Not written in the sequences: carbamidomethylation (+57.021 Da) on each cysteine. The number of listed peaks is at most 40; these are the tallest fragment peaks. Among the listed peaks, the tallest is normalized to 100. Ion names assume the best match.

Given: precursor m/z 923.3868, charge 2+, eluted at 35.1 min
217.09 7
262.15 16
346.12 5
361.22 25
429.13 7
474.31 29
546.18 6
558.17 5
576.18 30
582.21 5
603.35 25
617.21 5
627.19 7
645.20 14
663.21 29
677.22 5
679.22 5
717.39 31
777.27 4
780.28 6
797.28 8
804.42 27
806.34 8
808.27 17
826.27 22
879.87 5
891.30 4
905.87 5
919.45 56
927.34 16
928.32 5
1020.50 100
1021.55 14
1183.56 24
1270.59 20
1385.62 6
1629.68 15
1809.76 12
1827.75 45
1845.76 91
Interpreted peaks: y9 at 1020.50, precursor at 1845.76, b5 at 576.18, b6 at 663.21, y10 at 1183.56, b7 at 826.27, y11 at 1270.59, b7-H2O at 808.27, y2 at 262.15, y14 at 1629.68, b6-H2O at 645.20, y14-H2O²⁺ at 806.34, b2 at 217.09, y12 at 1385.62, b5-H2O at 558.17, b3 at 346.12, y15²⁺ at 879.87
Possible sequences: {"SEEDDSYLDSNEISSR": 0.99}
Monoisotopic mass: 1844.7548 Da | Source protein: Complement C3-like (LOC116064053, A0A8D0AA77)

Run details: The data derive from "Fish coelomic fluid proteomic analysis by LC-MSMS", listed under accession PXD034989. Protease used: trypsin. The instrument used was timsTOF Pro.